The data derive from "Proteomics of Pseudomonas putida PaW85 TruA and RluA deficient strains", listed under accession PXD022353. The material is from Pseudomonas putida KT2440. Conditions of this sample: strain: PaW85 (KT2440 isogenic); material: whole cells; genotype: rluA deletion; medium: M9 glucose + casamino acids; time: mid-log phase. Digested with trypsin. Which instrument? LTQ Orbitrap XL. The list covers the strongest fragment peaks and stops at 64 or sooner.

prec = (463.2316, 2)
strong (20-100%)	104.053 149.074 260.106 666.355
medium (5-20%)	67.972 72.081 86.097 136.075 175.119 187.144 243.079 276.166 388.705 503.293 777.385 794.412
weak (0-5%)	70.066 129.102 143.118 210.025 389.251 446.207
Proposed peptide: MQYNLTR
Match confidence: near certain, 99%
Modifications: none
Calculated mass: 924.4487 Da
Explained intensity: 80%
Bonds covered: 6 of 6
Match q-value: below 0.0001
From protein: NADH-quinone oxidoreductase subunit B (nuoB, Q88FH6)
Position in protein: 1-7
Organism: Pseudomonas putida
Measured neutral mass: 924.449 Da
Order taken from the database: none
Peak labels: immonium L/I = 86.10, immonium M = 104.05, immonium Y = 136.08, y1 = 175.12, b2-NH3 = 243.08, b2 = 260.11, y2 = 276.17, y6-H2O²⁺ = 388.71, y3 = 389.25, y4 = 503.29, y5 = 666.36, y6-NH3 = 777.39, y6 = 794.41